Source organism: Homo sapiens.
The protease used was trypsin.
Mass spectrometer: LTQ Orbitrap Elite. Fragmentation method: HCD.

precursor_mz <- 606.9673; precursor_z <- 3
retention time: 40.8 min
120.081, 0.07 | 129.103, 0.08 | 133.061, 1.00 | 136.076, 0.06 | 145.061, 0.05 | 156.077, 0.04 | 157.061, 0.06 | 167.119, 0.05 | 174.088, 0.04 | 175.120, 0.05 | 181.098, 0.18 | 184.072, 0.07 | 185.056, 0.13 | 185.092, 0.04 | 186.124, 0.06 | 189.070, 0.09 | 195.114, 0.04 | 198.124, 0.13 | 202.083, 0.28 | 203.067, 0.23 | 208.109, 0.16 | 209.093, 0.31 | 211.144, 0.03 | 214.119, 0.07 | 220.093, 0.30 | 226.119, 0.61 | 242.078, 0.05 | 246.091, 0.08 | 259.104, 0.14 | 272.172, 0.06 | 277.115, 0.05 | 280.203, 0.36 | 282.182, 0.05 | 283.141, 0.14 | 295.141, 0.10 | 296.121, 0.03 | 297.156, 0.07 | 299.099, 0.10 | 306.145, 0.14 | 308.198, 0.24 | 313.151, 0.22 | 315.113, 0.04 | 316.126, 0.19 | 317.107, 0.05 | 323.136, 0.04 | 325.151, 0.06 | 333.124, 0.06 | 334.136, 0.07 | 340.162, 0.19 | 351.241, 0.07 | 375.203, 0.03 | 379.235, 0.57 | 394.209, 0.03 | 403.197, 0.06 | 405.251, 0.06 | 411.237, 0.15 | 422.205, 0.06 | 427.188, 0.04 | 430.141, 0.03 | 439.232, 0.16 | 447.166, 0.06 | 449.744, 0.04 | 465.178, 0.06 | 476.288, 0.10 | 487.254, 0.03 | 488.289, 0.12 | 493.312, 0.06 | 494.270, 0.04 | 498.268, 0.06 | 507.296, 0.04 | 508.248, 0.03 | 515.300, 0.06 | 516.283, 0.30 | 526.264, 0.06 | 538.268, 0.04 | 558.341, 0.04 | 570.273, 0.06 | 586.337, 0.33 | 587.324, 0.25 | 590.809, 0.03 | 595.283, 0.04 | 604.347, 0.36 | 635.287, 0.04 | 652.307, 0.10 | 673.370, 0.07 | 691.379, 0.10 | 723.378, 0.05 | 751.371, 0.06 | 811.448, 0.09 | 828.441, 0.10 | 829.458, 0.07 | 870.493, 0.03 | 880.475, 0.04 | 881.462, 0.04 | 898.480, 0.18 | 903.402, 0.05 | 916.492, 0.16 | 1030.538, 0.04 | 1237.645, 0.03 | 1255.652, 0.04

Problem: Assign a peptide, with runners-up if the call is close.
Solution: QPPPLAPQSPQGGVMGGSN
Match probability: 99%
Not ruled out: n/a

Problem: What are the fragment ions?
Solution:
  133.06 y1
  145.06 internal GS
  167.12 internal PP-28
  185.09 internal SP
  189.07 internal MG
  195.11 internal PP
  198.12 a2
  202.08 y2-18
  203.07 y2-17
  208.11 b2-18
  209.09 b2-17
  211.14 internal PL
  214.12 internal GGV
  220.09 y2
  226.12 b2
  246.09 internal MGG
  259.10 y3-18
  277.12 y3
  282.18 internal PLA
  283.14 internal PQG
  295.14 internal PQS-18
  297.16 internal APQ
  306.15 b3-17
  308.20 internal PPL
  313.15 internal PQS
  316.13 y4-18
  317.11 y4-17
  333.12 internal MGGS
  334.14 y4
  340.16 internal PQGG
  379.24 internal PPLA
  403.20 b4-17
  405.25 internal PPPL
  439.23 internal PQGGV
  447.17 y5-18
  465.18 y5
  476.29 internal PPPLA
  507.30 internal PLAPQ
  515.30 b5-18
  516.28 b5-17
  570.27 internal PQGGVM
  586.34 b6-18
  587.32 b6-17
  595.28 internal PQSPQG
  604.35 b6
  811.45 b8-18
  829.46 b8
  898.48 b9-18
  903.40 y10
  916.49 b9
  1237.65 b13-18
  1255.65 b13

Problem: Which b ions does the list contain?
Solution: b2, b6, b8, b9 and b13.

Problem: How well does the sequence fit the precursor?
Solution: m/z calculated: 606.9650. Resulting error: +3.9 ppm.

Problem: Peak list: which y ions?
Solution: y1, y2, y3, y4, y5 and y10.

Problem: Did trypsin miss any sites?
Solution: No, none.